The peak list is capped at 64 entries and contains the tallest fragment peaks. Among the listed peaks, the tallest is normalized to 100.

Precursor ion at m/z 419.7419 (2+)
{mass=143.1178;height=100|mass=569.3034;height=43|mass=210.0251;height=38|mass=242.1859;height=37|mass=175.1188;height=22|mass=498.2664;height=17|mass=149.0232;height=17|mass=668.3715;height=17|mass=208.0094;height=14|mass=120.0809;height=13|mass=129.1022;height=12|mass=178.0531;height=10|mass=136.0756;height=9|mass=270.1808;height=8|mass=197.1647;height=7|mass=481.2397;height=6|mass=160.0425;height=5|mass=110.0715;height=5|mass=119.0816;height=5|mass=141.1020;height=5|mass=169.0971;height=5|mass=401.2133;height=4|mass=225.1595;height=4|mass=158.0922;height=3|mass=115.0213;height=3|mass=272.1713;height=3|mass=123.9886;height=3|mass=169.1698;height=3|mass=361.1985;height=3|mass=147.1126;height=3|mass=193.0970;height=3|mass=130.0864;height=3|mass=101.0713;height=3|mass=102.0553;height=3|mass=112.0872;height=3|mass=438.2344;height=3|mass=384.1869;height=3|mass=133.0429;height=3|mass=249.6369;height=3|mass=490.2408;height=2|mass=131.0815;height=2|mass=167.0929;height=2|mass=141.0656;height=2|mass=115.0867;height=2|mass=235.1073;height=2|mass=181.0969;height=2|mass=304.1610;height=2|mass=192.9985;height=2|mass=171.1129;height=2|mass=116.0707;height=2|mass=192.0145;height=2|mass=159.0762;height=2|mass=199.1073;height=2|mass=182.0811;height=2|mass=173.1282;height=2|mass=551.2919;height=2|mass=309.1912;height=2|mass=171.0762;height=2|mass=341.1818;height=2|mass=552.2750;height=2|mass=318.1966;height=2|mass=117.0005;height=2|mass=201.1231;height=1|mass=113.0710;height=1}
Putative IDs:
- [Carbamidomethyl]-IVAPPER (strong)
Modified residues: carbamidomethylation on the N-terminus
Molecular formula: C37H63N11O11
Calculated mass: 837.4709 Da
Cleavages seen: 6 of 6
Order not fixed by the main ion series: none
Peak labels: 143.1178 [a1], 569.3034 [y5], 242.1859 [a2], 175.1188 [y1], 498.2664 [y4], 668.3715 [y6], 270.1808 [b2], 481.2397 [y4-NH3], 141.1020 [int(AP-CO)], 169.0971 [int(AP)], 401.2133 [y3], 158.0922 [y1-NH3], 102.0553 [imm(E)], 112.0872 [imm(R-NH3)], 384.1869 [y3-NH3], 249.6369 [y4++], 304.1610 [y2], 171.1129 [b1], 551.2919 [y5-H2O], 552.2750 [y5-NH3]

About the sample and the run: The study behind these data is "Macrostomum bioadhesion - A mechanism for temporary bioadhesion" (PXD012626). Sample source (organism): Macrostomum lignano. Proteins were digested with trypsin. Peptides were fragmented with HCD and the spectra were recorded on Q Exactive.